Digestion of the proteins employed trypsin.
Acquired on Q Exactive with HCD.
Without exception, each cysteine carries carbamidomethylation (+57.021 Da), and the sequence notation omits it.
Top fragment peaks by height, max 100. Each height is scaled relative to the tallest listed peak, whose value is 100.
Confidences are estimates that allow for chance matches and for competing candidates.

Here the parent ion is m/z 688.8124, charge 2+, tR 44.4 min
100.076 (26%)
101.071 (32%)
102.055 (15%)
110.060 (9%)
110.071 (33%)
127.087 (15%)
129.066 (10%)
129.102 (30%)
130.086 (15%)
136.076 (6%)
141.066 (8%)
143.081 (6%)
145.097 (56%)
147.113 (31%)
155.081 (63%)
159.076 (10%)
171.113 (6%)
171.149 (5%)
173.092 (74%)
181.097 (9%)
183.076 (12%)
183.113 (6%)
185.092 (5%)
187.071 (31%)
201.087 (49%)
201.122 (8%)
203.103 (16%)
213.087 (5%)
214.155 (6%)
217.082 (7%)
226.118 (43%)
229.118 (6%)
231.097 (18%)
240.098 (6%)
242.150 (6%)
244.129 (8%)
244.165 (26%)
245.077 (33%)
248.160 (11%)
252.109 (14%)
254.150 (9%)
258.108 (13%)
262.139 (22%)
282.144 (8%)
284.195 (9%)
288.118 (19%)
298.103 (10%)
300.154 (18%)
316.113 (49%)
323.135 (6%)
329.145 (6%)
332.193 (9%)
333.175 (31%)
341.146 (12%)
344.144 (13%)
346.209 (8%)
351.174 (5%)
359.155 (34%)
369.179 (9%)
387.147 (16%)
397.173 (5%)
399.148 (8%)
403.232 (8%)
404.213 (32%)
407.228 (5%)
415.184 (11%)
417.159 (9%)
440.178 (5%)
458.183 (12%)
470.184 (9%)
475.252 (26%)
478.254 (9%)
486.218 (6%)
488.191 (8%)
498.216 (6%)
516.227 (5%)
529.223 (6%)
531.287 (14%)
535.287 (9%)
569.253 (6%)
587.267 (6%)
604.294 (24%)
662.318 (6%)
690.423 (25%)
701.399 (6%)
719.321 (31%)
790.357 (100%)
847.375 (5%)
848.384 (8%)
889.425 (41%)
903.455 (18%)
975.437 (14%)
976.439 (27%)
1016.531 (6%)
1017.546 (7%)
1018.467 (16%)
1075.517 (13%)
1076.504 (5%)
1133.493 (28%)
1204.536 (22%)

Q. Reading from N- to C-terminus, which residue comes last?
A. It is lysine (K).

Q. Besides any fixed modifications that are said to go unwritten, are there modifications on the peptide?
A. No, there is none to report.

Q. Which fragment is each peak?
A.
147.113,y1
262.139,y2
333.175,y3
404.213,y4
475.252,y5
604.294,y6
719.321,y7
790.357,y8
889.425,y9
1018.467,y10
1133.493,y11
1204.536,y12
173.092,b2
244.129,b3
359.155,b4
587.267,b6
129.102,y1-H2O
130.086,y1-NH3
155.081,b2-H2O
226.118,b3-H2O
341.146,b4-H2O
470.184,b5-H2O
569.253,b6-H2O
145.097,a2
143.081,internal AA
159.076,internal AD-CO
171.113,internal VA
187.071,internal AD
201.122,internal EV-CO
217.082,internal DE-CO
229.118,internal EV
245.077,internal DE
258.108,internal AAD
288.118,internal TAD
298.103,internal ADE-H2O
316.113,internal ADE
329.145,internal AAAD
344.144,internal DEV
387.147,internal ADEA
415.184,internal ADEV
417.159,internal TADE
102.055,imm. E

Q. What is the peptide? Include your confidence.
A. ATADEVADEAAADK [99%]
Apparently also in the isolation window: EAVVGAADDAEGAAK, charge 2, m/z 687.33; its peaks: b2 201.087, b3 300.154, y4 346.209, y9 847.375, y11 975.437